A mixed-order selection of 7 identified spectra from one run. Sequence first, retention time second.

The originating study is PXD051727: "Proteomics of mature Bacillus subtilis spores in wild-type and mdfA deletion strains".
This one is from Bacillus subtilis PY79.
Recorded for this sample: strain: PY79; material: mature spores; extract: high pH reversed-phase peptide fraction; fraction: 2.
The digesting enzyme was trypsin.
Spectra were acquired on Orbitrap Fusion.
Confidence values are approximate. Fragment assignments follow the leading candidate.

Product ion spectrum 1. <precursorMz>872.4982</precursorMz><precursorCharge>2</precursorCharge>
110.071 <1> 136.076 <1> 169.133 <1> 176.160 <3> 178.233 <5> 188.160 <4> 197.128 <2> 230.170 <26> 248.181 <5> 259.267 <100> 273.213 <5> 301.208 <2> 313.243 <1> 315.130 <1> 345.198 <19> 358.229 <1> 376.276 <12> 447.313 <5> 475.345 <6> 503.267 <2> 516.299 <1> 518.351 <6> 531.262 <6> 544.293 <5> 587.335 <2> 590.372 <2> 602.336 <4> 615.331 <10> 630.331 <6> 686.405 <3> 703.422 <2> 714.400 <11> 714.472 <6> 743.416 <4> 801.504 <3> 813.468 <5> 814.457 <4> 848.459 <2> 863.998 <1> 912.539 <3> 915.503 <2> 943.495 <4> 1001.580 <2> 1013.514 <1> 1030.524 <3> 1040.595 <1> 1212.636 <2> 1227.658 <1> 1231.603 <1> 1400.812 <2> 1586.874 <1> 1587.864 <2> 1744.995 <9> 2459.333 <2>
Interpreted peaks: y(1) +K(+229.16) = 376.276, y(2) +A = 447.313, y(3) +A = 518.351, y(5) +PV = 714.472, y(6) +S = 801.504, y(8) +AE = 1001.580, b(1) +(+229.16)-D = 345.198, b(3) +GE = 531.262, b(4) +V = 630.331, b(5) +L = 743.416, b(6) +A = 814.457, b(7) +E = 943.495, b(8) +S = 1030.524, y(7)-18 = 912.539, a(3) = 503.267, a(4) = 602.336, a(7) = 915.503, intact tag = 230.170
Proposed peptide: (+229.16)-DGEVLAESPVAAK(+229.16)
Chance of being right: 0.99
Probable second peptide in the scan: (+229.16)-AGGEAVVVQGDVTK(+229.16)EEDVK(+229.16) [z=3] - b(2) = 358.229, y(2) = 475.345, b(4) = 544.293, y(3) = 590.372, b(5) = 615.331, b(6) = 714.400, b(7) = 813.468, y(5) = 848.459, b(9) = 1040.595
RT: 54.4 min

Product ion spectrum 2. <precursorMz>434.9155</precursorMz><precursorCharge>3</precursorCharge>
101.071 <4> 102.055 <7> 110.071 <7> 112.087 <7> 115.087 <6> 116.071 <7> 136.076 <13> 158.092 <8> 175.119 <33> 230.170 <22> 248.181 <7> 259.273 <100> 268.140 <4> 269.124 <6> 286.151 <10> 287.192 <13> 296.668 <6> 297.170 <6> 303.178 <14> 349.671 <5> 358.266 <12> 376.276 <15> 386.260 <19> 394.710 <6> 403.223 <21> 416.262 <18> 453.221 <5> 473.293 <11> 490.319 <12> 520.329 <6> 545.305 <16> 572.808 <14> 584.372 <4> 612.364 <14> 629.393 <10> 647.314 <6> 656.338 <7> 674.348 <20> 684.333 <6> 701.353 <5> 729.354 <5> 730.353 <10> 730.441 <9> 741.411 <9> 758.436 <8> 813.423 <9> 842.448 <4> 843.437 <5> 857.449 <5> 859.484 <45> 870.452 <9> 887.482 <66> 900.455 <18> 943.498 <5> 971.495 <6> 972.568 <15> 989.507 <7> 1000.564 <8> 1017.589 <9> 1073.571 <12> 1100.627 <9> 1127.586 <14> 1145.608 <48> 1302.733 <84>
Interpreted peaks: y(1) +R = 175.119, y(2) +Q = 303.178, y(3) +I = 416.262, y(4) +E = 545.305, y(5) +E = 674.348, b(1) +(+229.16)-G = 287.192, b(2) +V = 386.260, b(3) +S = 473.293, b(4) +R = 629.393, b(5) +E = 758.436, b(6) +E = 887.482, b(7) +I = 1000.564, y(1)-17 = 158.092, y(2)-17 = 286.151, y(5)-18 = 656.338, y(6)-17 = 813.423, y(7)-17 = 900.455, b(4)-17 = 612.364, b(5)-17 = 741.411, b(6)-17 = 870.452, a(2) = 358.266, a(5) = 730.441, a(6) = 859.484, a(7) = 972.568, precursor = 1302.733, Q immonium = 101.071, E immonium = 102.055, R-17 immonium = 112.087, intact tag = 230.170
Proposed peptide: (+229.16)-GVSREEIQR
Chance of being right: 0.99
RT: 16.7 min

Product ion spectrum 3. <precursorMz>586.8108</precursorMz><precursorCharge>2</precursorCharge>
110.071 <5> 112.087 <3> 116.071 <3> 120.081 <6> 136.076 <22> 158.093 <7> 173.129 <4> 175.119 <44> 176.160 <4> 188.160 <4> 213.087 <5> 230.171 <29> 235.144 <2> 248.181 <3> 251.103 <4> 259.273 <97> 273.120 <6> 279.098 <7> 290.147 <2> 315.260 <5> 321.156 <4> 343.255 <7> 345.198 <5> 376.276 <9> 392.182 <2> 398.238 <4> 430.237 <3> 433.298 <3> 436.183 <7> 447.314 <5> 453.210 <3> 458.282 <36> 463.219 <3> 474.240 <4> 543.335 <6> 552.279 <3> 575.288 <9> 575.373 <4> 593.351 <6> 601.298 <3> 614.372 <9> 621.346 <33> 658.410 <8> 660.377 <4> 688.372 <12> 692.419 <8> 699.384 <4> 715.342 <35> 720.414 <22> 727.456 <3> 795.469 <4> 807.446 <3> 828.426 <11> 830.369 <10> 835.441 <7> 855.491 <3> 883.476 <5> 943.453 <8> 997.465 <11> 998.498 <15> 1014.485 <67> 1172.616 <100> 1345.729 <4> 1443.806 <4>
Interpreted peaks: y(1) +R = 175.119, y(2) +D = 290.147, y(3) +Y = 453.210, y(4) +V = 552.279, y(5) +Y = 715.342, y(6) +D = 830.369, b(1) +(+229.16)-L = 343.255, b(2) +D = 458.282, b(3) +Y = 621.346, b(4) +V = 720.414, b(5) +Y = 883.476, b(6) +D = 998.498, y(1)-17 = 158.093, y(2)-17 = 273.120, y(3)-17 = 436.183, a(1) = 315.260, a(3) = 593.351, a(4) = 692.419, precursor = 1172.616, R-17 immonium = 112.087, Y immonium = 136.076, intact tag = 230.171
Proposed peptide: (+229.16)-LDYVYDR
Chance of being right: 0.99
RT: 48.6 min

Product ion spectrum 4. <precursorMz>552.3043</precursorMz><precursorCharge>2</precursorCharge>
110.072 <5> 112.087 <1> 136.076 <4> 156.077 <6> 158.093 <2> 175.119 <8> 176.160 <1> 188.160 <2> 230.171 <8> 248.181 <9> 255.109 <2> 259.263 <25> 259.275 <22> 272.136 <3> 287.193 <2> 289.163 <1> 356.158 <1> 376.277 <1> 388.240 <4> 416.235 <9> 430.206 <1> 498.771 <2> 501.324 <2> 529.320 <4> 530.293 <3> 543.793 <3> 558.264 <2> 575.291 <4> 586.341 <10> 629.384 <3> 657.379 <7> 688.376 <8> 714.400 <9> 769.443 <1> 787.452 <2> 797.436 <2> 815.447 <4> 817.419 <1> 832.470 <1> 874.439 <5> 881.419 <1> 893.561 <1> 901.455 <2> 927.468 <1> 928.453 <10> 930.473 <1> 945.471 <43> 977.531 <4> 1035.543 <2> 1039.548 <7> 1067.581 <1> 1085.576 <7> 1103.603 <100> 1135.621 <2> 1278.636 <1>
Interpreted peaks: y(1) +R = 175.119, y(2) +N = 289.163, y(6) = 575.291, y(7) +I = 688.376, y(8) +E = 817.419, b(1) +(+229.16)-G = 287.193, b(2) +E = 416.235, b(3) +I = 529.320, b(4) +G = 586.341, b(5) +A = 657.379, b(6) +G = 714.400, b(7) +T = 815.447, y(1)-17 = 158.093, y(2)-17 = 272.136, y(4)-17 = 430.206, y(6)-17 = 558.264, b(7)-18 = 797.436, a(2) = 388.240, a(3) = 501.324, a(5) = 629.384, a(7) = 787.452, precursor-17^2 = 543.793, precursor = 1103.603, R-17 immonium = 112.087, intact tag = 230.171
Proposed peptide: (+229.16)-GEIGAGTNR
Chance of being right: 0.99
RT: 15.7 min

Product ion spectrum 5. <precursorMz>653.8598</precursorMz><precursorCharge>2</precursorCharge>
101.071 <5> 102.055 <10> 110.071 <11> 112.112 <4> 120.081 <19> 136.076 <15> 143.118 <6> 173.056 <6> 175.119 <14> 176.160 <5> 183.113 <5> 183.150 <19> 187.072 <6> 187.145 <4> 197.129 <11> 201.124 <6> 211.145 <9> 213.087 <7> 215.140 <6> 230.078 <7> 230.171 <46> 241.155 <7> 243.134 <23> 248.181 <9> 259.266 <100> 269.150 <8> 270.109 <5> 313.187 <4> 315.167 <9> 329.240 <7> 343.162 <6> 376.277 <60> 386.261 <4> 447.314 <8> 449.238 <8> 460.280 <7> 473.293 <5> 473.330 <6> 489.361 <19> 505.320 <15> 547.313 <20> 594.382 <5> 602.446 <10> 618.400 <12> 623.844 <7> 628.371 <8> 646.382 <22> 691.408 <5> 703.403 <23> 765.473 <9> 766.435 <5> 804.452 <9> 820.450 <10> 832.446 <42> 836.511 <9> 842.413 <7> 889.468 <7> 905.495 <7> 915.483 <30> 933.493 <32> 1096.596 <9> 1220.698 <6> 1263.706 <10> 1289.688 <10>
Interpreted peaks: b(1) +(+229.16)-V = 329.240, b(2) +M = 460.280, b(3) +S = 547.313, b(4) +V = 646.382, b(5) +G = 703.403, b(6) +E = 832.446, b(7) +T = 933.493, y(2)-18 = 243.134, b(4)-18 = 628.371, b(7)-18 = 915.483, a(6) = 804.452, a(7) = 905.495, E immonium = 102.055, intact tag = 230.171
Proposed peptide: (+229.16)-VMSVGETIEL
Chance of being right: 0.99
RT: 85.8 min

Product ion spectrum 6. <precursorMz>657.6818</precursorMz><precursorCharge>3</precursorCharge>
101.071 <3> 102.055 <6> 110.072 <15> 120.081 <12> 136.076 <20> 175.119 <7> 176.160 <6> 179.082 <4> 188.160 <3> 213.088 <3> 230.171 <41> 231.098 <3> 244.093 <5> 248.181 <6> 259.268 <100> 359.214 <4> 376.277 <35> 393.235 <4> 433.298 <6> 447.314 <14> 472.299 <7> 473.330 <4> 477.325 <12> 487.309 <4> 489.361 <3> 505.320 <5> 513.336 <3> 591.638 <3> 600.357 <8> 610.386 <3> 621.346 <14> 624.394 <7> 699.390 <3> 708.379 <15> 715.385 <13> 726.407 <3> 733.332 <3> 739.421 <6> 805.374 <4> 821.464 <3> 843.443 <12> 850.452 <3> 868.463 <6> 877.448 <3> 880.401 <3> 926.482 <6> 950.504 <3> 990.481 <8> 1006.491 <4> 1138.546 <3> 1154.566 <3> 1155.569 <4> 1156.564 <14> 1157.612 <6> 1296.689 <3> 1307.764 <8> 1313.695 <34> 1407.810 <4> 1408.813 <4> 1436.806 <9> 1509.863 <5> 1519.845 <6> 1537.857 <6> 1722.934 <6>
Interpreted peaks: b(1) +(+229.16)-Y = 393.235, b(3) +LD = 621.346, b(4) +S = 708.379, b(5) +I = 821.464, b(6) +E = 950.504, b(7) +K(+229.16) = 1307.764, b(8) +E = 1436.806, b(9) +T = 1537.857, b(11) +AN = 1722.934, y(1)-18 = 102.055, y(2)-18 = 231.098, b(9)-18 = 1519.845, a(8) = 1408.813, a(9) = 1509.863, Y immonium = 136.076, intact tag = 230.171
Proposed peptide: (+229.16)-YLDSIEK(+229.16)ETANET
Chance of being right: 0.99
RT: 60.3 min

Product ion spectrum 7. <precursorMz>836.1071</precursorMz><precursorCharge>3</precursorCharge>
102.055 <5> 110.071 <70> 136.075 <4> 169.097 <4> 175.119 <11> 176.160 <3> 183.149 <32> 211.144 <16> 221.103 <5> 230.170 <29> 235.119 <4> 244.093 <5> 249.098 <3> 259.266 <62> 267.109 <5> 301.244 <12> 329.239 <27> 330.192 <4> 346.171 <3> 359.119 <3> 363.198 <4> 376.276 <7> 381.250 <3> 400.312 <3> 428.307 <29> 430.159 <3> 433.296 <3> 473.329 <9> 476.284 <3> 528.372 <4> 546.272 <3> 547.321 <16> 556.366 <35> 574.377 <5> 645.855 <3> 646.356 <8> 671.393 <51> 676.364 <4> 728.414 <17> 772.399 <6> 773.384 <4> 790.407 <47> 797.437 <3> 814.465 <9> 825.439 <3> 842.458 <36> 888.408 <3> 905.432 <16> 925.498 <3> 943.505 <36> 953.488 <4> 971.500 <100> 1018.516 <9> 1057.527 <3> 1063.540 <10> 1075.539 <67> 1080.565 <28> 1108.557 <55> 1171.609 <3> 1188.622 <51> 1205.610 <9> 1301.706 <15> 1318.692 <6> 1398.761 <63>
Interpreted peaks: y(1) +R = 175.119, y(3) +ST = 363.198, y(4) +L = 476.284, y(5) +A = 547.321, y(6) +E = 676.364, y(7) +N = 790.407, y(8) +D = 905.432, y(9) +L = 1018.516, y(10) +G = 1075.539, y(11) +I = 1188.622, y(12) +I = 1301.706, y(13) +P = 1398.761, b(1) +(+229.16)-V = 329.239, b(2) +V = 428.307, b(3) +Q = 556.366, b(4) +D = 671.393, b(5) +G = 728.414, b(6) +N = 842.458, b(7) +E = 971.500, b(8) +H = 1108.557, b(9) +P = 1205.610, b(10) +I = 1318.692, y(3)-17 = 346.171, y(7)-18 = 772.399, y(7)-17 = 773.384, y(8)-17 = 888.408, y(10)-18 = 1057.527, b(7)-18 = 953.488, b(8)-17^2 = 546.272, a(1) = 301.244, a(2) = 400.312, a(3) = 528.372, a(6) = 814.465, a(7) = 943.505, a(8) = 1080.565, int PI-28 = 183.149, int PI = 211.144, int HP = 235.119, int QD = 244.093, int EH-18 = 249.098, int EH = 267.109, int DNE = 359.119, int PIIG = 381.250, int DNEA = 430.159, E immonium = 102.055, H immonium = 110.071, intact tag = 230.170
Proposed peptide: (+229.16)-VVQDGNEHPIIGLDNEALSTR
Chance of being right: 0.99
RT: 63.3 min